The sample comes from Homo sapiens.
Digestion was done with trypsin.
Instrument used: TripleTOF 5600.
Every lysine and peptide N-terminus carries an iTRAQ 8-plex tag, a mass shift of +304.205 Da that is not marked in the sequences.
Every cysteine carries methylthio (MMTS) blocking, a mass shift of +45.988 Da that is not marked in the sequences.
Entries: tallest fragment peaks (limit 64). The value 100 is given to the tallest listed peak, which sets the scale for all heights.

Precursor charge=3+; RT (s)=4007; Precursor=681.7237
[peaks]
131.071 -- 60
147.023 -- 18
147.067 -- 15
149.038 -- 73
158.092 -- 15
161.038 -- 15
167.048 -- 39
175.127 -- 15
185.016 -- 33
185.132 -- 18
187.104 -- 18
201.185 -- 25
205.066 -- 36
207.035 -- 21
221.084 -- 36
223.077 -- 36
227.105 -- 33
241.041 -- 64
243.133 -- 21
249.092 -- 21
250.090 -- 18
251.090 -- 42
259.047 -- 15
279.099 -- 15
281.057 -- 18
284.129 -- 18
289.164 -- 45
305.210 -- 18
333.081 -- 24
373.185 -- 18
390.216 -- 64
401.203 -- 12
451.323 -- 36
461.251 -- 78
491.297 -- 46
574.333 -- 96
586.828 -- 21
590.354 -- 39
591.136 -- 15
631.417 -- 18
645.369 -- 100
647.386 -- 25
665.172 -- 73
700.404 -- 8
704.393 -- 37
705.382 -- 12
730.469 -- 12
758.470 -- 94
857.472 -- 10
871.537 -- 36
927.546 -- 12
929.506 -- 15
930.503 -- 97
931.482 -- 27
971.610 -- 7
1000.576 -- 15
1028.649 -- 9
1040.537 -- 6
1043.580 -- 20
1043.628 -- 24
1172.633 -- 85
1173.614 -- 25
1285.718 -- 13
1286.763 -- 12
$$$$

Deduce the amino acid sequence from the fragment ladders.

The precursor at m/z 681.7237 with charge 3+ has a neutral mass of 2042.149 Da.

With water plus a proton (19.018) as the starting point, the y ladder from the C-terminus reads:
y ion 289.164: +270.146 = a gap (could be N + R, in either order)
y ion 390.216: +101.052 = T
y ion 461.251: +71.035 = A
y ion 574.333: +113.082 = L/I
y ion 645.369: +71.036 = A
y ion 871.537: +226.168 = a mass that would fit L/I + L/I
y ion 1000.576: +129.039 = E
Last y ion to whole peptide (MH+): 1042.58 = an open gap

b ions read from the N-terminal end; the starting point is a proton (1.007):
b1 491.297: +490.290 = W with the terminal +304.21
b2 590.354: +99.057 = V
b3 647.386: +57.032 = G
b4 704.393: +57.007 = G
b6 930.503: +226.110 = a gap (could be E + P, in either order)
b7 1043.580: +113.077 = L/I
b8 1172.633: +129.053 = E
b9 1285.718: +113.085 = L/I

Across the two ladders, b 1285.718 to the complement of y 645.369: 113.08 = L/I

From these steps alone: WVGG<gap 226.110>LELLALAT<gap 270.146>. L = Leu or Ile.

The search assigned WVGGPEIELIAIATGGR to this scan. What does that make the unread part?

PE weighs 226.095, for the gap of 226.110.
GGR weighs 270.144, for the gap of 270.146.
Whole peptide: calculated 2042.147 Da, measured 2042.149.

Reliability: 99%
Ions assigned:
645.37	y7
930.50	b6
574.33	y6
1172.63	b8
461.25	y5
390.22	y4
491.30	b1
289.16	y3
590.35	b2
704.39	b4
871.54	y9
227.11	PE internal
647.39	b3
243.13	EI internal
1043.58	b7
373.19	y4-NH3
1000.58	y10
158.09	y1-NH3
1285.72	b9